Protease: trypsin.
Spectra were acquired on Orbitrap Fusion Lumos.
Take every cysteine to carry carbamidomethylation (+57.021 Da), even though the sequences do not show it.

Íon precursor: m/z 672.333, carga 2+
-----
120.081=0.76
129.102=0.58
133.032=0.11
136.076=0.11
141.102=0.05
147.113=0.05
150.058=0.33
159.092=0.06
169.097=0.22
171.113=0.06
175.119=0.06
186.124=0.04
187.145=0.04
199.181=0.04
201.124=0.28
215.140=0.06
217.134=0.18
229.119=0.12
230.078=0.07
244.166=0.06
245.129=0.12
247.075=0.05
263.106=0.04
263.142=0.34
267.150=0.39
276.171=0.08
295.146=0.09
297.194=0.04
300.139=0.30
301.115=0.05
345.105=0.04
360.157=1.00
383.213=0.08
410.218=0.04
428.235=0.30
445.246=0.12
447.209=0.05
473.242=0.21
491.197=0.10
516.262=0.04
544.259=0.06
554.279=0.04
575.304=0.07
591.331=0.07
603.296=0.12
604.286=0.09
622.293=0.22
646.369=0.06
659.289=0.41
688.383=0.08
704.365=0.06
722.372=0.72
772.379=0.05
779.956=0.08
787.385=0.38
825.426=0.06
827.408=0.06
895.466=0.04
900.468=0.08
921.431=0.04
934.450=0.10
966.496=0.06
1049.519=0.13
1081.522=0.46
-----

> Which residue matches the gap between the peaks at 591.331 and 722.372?
Gap of 131.041 observed, consistent with residue mass 131.040 for methionine (M).

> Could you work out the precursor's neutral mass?
1342.651 Da. Working: subtract the proton mass 1.00728 from the m/z, then multiply by 2.

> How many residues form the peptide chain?
It has 11 residues.

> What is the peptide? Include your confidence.
FFKPAMPFDLM
Estimated confidence: secure, 99%

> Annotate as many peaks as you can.
Imm-F = 120.081, internal PA-CO = 141.102, y1 = 150.058, internal PA = 169.097, internal DL-CO = 201.124, internal PF-CO = 217.134, internal DL = 229.119, internal PF = 245.129, internal FD = 263.106, y2 = 263.142, a2 = 267.150, internal FK = 276.171, b2 = 295.146, internal KPA = 297.194, internal PAM = 300.139, y3-H2O = 360.157, b7++ = 410.218, internal KPAM = 428.235, internal AMPF = 447.209, internal PFDL = 473.242, internal MPFD = 491.197, y9-H2O++ = 516.262, internal PAMPF = 544.259, b5 = 591.331, y5-H2O = 604.286, y5 = 622.293, internal PAMPFD = 659.289, b6-H2O = 704.365, b6 = 722.372, y8 = 921.431, b8 = 966.496, y9 = 1049.519, b9 = 1081.522